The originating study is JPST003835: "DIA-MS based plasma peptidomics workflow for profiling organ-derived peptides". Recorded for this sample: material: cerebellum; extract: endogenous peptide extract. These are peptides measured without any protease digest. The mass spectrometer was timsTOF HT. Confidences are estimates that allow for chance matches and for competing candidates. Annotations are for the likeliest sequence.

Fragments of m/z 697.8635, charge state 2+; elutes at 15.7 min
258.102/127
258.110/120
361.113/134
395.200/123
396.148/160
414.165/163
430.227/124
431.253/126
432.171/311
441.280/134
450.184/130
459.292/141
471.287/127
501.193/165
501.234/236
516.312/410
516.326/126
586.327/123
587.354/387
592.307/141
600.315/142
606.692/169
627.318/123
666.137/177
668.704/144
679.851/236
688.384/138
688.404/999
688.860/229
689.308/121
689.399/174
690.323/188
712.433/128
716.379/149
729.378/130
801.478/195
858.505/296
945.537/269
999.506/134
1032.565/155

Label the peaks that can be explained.
459.292 -> y(5), 516.312 -> y(6) +G, 587.354 -> y(7) +A, 688.404 -> y(8) +T, 801.478 -> y(9) +L, 858.505 -> y(10) +G, 945.537 -> y(11) +S, 1032.565 -> y(12) +S, 450.184 -> b(5), 258.110 -> b(3)-H2O, 432.171 -> b(5)-H2O, 689.308 -> b(8)-H2O, 688.860 -> prec-H2O^2

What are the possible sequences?
STSSSSGLTAGKIAGA - almost certain, 99%

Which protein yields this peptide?
MICOS complex subunit Mic60 (Immt, Q8CAQ8), residues 34 to 49.

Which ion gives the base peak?
Peak at m/z 688.404, assigned y(8): the last 8 residues (TAGKIAGA), charge 1+.